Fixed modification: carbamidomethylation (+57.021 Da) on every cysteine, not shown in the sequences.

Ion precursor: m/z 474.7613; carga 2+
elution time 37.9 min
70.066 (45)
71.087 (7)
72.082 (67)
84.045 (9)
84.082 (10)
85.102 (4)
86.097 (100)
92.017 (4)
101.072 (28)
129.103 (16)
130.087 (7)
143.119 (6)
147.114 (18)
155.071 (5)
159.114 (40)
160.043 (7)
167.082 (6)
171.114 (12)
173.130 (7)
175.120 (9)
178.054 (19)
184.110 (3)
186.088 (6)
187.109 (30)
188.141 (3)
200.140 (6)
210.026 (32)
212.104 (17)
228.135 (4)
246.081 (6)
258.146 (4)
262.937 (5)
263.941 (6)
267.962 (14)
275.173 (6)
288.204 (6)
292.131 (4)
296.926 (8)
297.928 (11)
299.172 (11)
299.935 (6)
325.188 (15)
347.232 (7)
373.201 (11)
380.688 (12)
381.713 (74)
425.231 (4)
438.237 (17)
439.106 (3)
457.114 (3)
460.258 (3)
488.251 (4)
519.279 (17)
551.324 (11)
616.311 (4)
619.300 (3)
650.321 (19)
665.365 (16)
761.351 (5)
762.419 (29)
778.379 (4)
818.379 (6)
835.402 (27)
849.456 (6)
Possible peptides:
  VSPNIYQK (firm)
Error: +0.4 ppm; Explained intensity: 66%
Fragment ions: 86.097 -> imm(L/I), 381.713 -> y6 2+, 72.082 -> imm(V), 70.066 -> imm(P), 159.114 -> a2, 187.109 -> b2, 762.419 -> y6, 101.072 -> imm(Q), 147.114 -> y1, 212.104 -> int(PN), 438.237 -> y3, 665.365 -> y5, 129.103 -> y1-H2O, 325.188 -> int(PNI), 373.201 -> y6-NH3 2+, 551.324 -> y4, 84.082 -> imm(K-NH3), 84.045 -> imm(Q-NH3), 130.087 -> y1-NH3, 200.140 -> int(NI-CO), 849.456 -> y7, 275.173 -> y2, 488.251 -> int(PNIY), 425.231 -> y7 2+, 616.311 -> int(PNIYQ), 258.146 -> y2-NH3, 228.135 -> int(NI), 292.131 -> int(YQ), 184.110 -> int(PN-CO)
Likely also present: LGQMGDTVK (2+, m/z 474.74): 171.114 -> b2, 299.172 -> b3, 347.232 -> y3, 519.279 -> y5, 650.321 -> y6, 778.379 -> y7, 835.402 -> y8

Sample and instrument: Peptides were generated by digestion with trypsin. The peptides were measured on Q Exactive.